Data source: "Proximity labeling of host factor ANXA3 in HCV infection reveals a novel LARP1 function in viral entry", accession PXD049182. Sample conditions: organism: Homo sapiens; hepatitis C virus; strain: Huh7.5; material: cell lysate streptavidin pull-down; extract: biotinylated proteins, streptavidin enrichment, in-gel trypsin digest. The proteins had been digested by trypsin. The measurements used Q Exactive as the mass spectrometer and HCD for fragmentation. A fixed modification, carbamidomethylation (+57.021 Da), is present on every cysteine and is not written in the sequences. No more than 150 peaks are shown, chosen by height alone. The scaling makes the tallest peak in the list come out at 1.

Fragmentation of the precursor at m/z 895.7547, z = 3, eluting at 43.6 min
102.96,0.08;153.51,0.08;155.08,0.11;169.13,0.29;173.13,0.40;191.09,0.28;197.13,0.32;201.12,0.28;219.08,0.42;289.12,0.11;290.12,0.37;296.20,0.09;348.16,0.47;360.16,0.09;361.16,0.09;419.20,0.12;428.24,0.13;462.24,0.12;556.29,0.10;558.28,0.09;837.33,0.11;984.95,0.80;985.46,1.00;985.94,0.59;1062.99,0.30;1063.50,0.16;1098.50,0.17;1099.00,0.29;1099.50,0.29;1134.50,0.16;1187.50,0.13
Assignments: 428.24 y3 +CLK(+8), 556.29 y4 +Q, 1187.50 y10, 984.95 y17++, 1062.99 y19++ +GV, 201.12 b2 +SI, 348.16 b3 +M(ox), 419.20 b4 +A, 173.13 a2, 169.13 int VP-CO, 191.09 int M(ox)A-CO, 197.13 int VP, 219.08 int M(ox)A, 290.12 int M(ox)AA, 296.20 int VPV, 361.16 int M(ox)AAA, 985.46 y17++ iso1, 1063.50 y19++ iso1
Best hit: SIM(ox)AAAGVPVVEGYHGEDQSDQCLK(+8), probability 90%
Chemical formula: C106[13C]6H177N29[15N]2O41S2; Calculated monoisotopic mass: 2684.2302 Da; Bonds covered: 8 of 24; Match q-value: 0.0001; From protein: Methylcrotonoyl-CoA carboxylase subunit alpha, mitochondrial (MCCC1, Q96RQ3); Location: 168-192; Precursor neutral mass: 2684.242 Da; Residues whose order the peaks leave open: S1-I2, G7-V8, P9-H15, G16-D21, C23-K25